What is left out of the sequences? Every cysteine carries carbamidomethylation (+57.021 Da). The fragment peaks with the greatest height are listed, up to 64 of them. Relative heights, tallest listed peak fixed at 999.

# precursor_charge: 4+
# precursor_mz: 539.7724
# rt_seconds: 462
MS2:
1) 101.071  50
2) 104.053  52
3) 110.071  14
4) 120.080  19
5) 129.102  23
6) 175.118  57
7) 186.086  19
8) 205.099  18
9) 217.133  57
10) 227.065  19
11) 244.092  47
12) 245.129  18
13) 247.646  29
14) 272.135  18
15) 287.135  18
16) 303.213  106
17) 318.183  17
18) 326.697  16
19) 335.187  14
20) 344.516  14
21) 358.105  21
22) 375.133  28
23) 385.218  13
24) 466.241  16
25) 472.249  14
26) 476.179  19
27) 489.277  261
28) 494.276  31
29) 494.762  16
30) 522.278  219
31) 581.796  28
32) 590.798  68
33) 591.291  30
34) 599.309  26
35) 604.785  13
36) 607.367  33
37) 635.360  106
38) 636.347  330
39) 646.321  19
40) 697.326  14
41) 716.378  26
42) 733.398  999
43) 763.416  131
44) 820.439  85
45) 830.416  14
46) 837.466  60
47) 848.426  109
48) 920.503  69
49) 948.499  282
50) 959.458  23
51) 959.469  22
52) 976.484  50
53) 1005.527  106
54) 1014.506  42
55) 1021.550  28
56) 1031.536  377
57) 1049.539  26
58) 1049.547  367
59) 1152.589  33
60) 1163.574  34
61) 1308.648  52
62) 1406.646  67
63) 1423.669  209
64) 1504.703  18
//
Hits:
1. DRLHLQGQTMQDPFGEKR | 98%
PTMs: none | Molecular formula: C91H146N30O29S | Calculated monoisotopic mass: 2155.0593 Da | Precursor error: +0.6 ppm | Explained intensity: 89% | Bond coverage: 15 of 17 | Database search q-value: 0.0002 | Measured neutral mass: 2155.060 Da | Residues the ladder does not order: D1-R2, G15-E16
Matched peaks: imm Q = 101.071, imm M = 104.053, imm H = 110.071, imm F = 120.080, y1 = 175.118, int QG = 186.086, int PF-CO = 217.133, int QD = 244.092, int PF = 245.129, b2 = 272.135, int GQT = 287.135, y2 = 303.213, b5 2+ = 318.183, int MQD = 375.133, b3 = 385.218, b8-NH3 2+ = 466.241, y4-NH3 = 472.249, int TMQD = 476.179, y4 = 489.277, b4 = 522.278, b10-H2O 2+ = 581.796, b10 2+ = 590.798, y15 3+ = 591.291, y10 2+ = 604.785, a5 = 607.367, b5 = 635.360, y5 = 636.347, y12 2+ = 697.326, y6-NH3 = 716.378, y6 = 733.398, b6 = 763.416, b7 = 820.439, y7-H2O = 830.416, y7 = 848.426, a8 = 920.503, b8 = 948.499, y8-NH3 = 959.458, y8 = 976.484, a9 = 1021.550, b9-H2O = 1031.536, b9 = 1049.547, b11 = 1308.648, b12-NH3 = 1406.646, b12 = 1423.669

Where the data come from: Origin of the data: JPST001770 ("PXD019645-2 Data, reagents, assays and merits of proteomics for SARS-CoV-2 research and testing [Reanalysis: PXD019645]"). Protease: trypsin. Run on Orbitrap Fusion Lumos.